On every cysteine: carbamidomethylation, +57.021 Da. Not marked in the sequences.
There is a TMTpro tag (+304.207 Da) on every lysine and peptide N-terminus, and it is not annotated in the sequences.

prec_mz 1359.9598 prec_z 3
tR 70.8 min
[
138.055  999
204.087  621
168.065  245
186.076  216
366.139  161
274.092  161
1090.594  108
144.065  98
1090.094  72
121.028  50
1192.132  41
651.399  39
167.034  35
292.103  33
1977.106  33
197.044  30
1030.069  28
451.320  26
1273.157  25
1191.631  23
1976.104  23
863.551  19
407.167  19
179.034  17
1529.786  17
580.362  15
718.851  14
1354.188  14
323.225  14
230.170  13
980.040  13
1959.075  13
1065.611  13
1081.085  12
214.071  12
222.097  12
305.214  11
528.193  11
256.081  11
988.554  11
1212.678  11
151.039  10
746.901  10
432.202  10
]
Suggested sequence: NMTLFSDLVAEK carrying about 2102 Da of N-glycan of unsettled composition, probability 0.90
Neutral mass: 4076.858 Da
Assigned peaks:
451.320 → y_1
580.362 → y_2
651.399 → y_3
863.551 → y_5
1065.611 → y_7
1212.678 → y_8
138.055 → HexNAc fragment oxonium
144.065 → HexNAc fragment oxonium
168.065 → HexNAc-2H2O oxonium
186.076 → HexNAc-H2O oxonium
204.087 → HexNAc oxonium
366.139 → HexHexNAc oxonium
528.193 → Hex2HexNAc oxonium
988.554 → Y0^2+
1090.094 → Y1^2+
1191.631 → Y2^2+
1976.104 → Y0
305.214 → tag ion
1090.594 → Y1^2+ iso1
1192.132 → Y2^2+ iso1
1977.106 → Y0 iso1

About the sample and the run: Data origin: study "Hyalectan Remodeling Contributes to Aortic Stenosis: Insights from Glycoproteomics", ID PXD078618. Species: Homo sapiens. Sample conditions: material: aortic valve leaflet; extract: guanidine HCl extract, glycopeptide enriched (HILIC-Z); multiplexed groups: control valve, noncalcified and calcified regions of diseased valve, pooled reference. Protease: trypsin. MS instrument: Orbitrap Ascend | fragmentation: HCD.